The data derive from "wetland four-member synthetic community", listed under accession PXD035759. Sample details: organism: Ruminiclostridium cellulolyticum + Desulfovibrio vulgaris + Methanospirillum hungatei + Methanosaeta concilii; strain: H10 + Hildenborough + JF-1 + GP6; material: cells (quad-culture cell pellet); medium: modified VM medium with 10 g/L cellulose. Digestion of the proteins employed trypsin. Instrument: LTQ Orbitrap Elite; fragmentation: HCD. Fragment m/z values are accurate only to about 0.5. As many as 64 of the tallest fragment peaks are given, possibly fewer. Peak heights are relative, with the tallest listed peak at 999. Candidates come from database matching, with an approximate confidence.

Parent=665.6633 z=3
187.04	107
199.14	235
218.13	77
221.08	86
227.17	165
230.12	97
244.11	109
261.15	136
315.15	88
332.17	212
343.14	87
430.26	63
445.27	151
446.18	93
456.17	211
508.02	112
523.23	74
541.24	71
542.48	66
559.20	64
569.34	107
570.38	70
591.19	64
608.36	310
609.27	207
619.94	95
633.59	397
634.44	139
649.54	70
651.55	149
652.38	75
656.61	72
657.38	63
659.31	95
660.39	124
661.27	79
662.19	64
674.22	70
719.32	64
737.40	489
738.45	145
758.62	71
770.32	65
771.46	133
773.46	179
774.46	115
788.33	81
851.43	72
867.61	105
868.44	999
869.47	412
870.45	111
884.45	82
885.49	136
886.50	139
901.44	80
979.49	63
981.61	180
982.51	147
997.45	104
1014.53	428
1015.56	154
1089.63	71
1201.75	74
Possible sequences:
* IINDLSDNEIMEYLNAK: 99%
Backbone bonds with an ion: 12 of 16
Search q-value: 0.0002
Protein match: Uncharacterized protein (Ccel_0183, B8I4L7)
Organism: Ruminiclostridium cellulolyticum
Fragment assignments: 218.13: y2, 332.17: y3, 445.27: y4, 608.36: y5, 737.40: y6, 868.44: y7, 981.61: y8, 770.32: y13++, 227.17: b2, 456.17: b4, 569.34: b5, 771.46: b7, 885.49: b8, 1014.53: b9, 508.02: b9++, 315.15: y3-NH3, 719.32: y6-H2O, 851.43: y7-NH3, 997.45: b9-NH3, 199.14: a2, 738.45: y6 13C, 869.47: y7 13C, 1015.56: b9 13C